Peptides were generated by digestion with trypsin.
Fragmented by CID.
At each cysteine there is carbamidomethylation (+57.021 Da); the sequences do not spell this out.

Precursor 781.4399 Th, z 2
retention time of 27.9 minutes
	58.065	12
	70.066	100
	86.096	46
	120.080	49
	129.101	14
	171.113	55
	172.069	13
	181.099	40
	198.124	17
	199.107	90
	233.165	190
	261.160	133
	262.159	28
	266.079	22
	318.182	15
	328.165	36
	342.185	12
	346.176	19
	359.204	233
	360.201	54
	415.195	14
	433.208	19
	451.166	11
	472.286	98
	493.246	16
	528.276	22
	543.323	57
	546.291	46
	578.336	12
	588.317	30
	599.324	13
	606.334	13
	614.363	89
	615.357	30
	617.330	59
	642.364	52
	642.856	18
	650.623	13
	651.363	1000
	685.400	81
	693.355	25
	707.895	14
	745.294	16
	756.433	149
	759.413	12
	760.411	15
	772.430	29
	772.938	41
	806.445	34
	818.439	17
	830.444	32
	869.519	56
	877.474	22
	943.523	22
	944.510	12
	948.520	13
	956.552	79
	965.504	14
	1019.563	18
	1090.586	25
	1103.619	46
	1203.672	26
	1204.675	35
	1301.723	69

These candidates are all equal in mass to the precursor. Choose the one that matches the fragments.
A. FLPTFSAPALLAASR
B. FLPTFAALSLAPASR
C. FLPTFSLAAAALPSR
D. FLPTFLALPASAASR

FLPTFSLAAAALPSR, choice C. Counting the matched b and y ions gives 10 for A, 10 for B, 22 for C and 9 for D.

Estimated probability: 99%
Fragment matches: 359.204 -> y3+, 472.286 -> y4+, 543.323 -> y5+, 614.363 -> y6+, 685.400 -> y7+, 756.433 -> y8+, 869.519 -> y9+, 956.552 -> y10+, 1103.619 -> y11+, 1204.675 -> y12+, 1301.723 -> y13+, 651.363 -> y13++, 707.895 -> y14++, 261.160 -> b2+, 606.334 -> b5+, 693.355 -> b6+, 806.445 -> b7+, 877.474 -> b8+, 948.520 -> b9+, 1019.563 -> b10+, 1090.586 -> b11+, 1203.672 -> b12+, 642.364 -> y13-H2O++, 642.856 -> y13-NH3++, 588.317 -> b5-H2O+, 233.165 -> a2+, 578.336 -> a5+, 772.430 -> p-H2O++, 772.938 -> p-NH3++, 171.113 -> int. PT-CO, 181.099 -> int. PT-H2O, 199.107 -> int. PT, 328.165 -> int. PTF-H2O, 346.176 -> int. PTF, 433.208 -> int. PTFS, 546.291 -> int. PTFSL, 617.330 -> int. PTFSLA, 70.066 -> imm P, 86.096 -> imm L/I, 120.080 -> imm F